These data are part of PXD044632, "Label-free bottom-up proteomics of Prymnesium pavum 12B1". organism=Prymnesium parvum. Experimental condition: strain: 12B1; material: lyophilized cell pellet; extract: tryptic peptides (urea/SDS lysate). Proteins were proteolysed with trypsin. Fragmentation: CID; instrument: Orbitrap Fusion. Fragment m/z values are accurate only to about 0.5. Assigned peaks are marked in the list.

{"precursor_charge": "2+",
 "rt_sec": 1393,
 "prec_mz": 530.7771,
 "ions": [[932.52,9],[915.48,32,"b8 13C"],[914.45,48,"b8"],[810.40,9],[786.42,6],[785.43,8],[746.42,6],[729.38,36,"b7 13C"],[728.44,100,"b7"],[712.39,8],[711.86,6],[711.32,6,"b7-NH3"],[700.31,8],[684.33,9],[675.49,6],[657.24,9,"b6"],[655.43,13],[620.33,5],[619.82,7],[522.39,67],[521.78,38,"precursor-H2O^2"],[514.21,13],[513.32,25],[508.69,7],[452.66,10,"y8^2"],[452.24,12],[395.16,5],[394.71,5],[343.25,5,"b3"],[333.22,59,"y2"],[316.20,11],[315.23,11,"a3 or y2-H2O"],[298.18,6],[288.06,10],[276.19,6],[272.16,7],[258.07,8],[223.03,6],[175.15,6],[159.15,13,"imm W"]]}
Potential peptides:
1. RGEVNTAWK | high
Monoisotopic mass: 1059.5461 Da | Mass error: -6.1 ppm | Bond coverage: 5 of 8 | Taxon: Prymnesium parvum | Residues whose order the peaks leave open: G2-E3, V4-T6